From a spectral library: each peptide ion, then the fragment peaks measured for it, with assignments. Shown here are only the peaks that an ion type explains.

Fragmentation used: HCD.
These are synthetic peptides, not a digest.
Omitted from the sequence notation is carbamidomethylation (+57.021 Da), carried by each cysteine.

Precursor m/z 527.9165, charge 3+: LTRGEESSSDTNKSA
686.347 100% b6,
773.378 77% b7,
722.331 76% y7,
635.300 69% y6,
520.273 60% y5,
755.369 42% b7-H2O,
860.408 41% b8,
557.303 38% b5,
842.399 35% b8-H2O,
573.263 33% b11-H2O^2,
809.364 29% y8,
305.182 28% y3,
419.224 27% y4,
243.145 25% int(NK),
352.664 25% y7-H2O^2,
177.087 23% y2,
175.071 23% int(SS),
387.192 22% b7^2,
378.188 20% b7-H2O^2,
343.679 20% b6^2,
421.703 17% b8-H2O^2,
157.061 17% int(SS-H2O),
658.355 16% a6,
704.320 15% y7-H2O,
832.415 15% a8,
344.191 15% int(TNK),
444.220 15% int(TRGE),
617.287 14% y6-H2O,
147.077 14% int(SS-CO),
203.066 13% int(SD),
745.383 13% a7,
734.827 12% y14^2,
746.851 12% b14^2,
738.341 11% b14-NH3^2,
705.312 11% y7-NH3,
618.278 10% y6-NH3,
1062.475 10% b10,
309.150 10% y6-H2O^2,
896.397 9% y9,
396.180 9% y8-H2O^2,
187.072 9% int(GE)
Chance of being right: 0.99

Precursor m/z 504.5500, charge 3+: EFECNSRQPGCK
553.744 100% y9^2,
618.264 84% y10^2,
231.112 64% y4^2,
473.729 53% y8^2,
461.218 47% y4,
609.759 30% y10-NH3^2,
609.258 30% y10-H2O^2,
416.710 30% y7^2,
259.108 28% b2-H2O,
545.229 20% y9-NH3^2,
388.151 18% b3-H2O,
498.543 18% p-H2O^3,
412.512 16% y10^3,
249.124 14% a2,
905.355 8% b7-H2O,
461.872 8% y11^3 iso1,
129.102 8% y1-H2O,
517.214 8% b8-H2O^2,
589.275 7% y5,
102.054 7% a1,
465.218 7% y8-NH3^2,
277.117 7% b2,
373.191 6% y6^2,
461.535 6% y11^3,
133.042 5% Imm-C(cam),
548.179 5% b4-H2O,
147.112 4% y1,
408.194 4% y7-NH3^2
Chance of being right: 0.99

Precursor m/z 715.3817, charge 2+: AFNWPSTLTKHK
911.532 100% y8,
706.877 99% p-NH3^2,
706.379 95% p-H2O^2,
333.156 44% b3,
606.328 37% y10^2,
491.238 26% a4,
519.232 22% b4,
549.302 17% y9^2,
284.171 14% y2,
1097.615 13% y9,
219.112 11% b2,
642.331 9% b11^2,
679.863 8% y11^2,
147.112 7% y1,
129.101 7% y1-H2O,
191.117 7% a2,
412.263 6% y3,
1211.648 6% y10,
597.814 6% y10-NH3^2,
893.521 5% y8-H2O,
502.206 5% b4-NH3,
273.131 5% int(NW-CO),
301.131 5% int(NW)
Chance of being right: 0.99

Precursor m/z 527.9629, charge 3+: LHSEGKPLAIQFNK
666.369 100% y12^2,
490.269 57% y13^3,
521.960 52% p-H2O^3,
251.150 52% b2,
465.774 27% y8^2,
930.541 23% y8,
720.403 19% y6,
129.102 17% y1-H2O,
186.124 12% int(GK),
223.155 10% a2,
652.342 10% b6,
649.366 10% y5,
431.742 8% b8^2,
536.282 7% y4,
735.400 6% y13^2 iso1,
833.486 6% y7,
375.200 6% b7^2,
734.899 6% y13^2,
558.332 5% y10^2,
523.804 5% b10^2,
147.113 5% y1,
587.831 4% b11^2,
408.226 4% y3,
338.182 4% b3,
622.852 3% y11^2,
261.156 3% y2,
211.144 3% int(PL),
657.862 3% y12-NH3^2,
110.071 3% Imm-H,
657.365 3% y12-H2O^2,
183.149 3% int(PL-CO),
519.257 3% y4-NH3,
402.200 3% int(SEGK),
709.877 2% b13-NH3^2,
120.080 2% Imm-F,
661.363 2% b12^2,
326.674 2% b6^2,
130.086 2% y1-NH3,
422.737 2% b8-H2O^2,
244.130 2% y2-NH3
Chance of being right: 0.99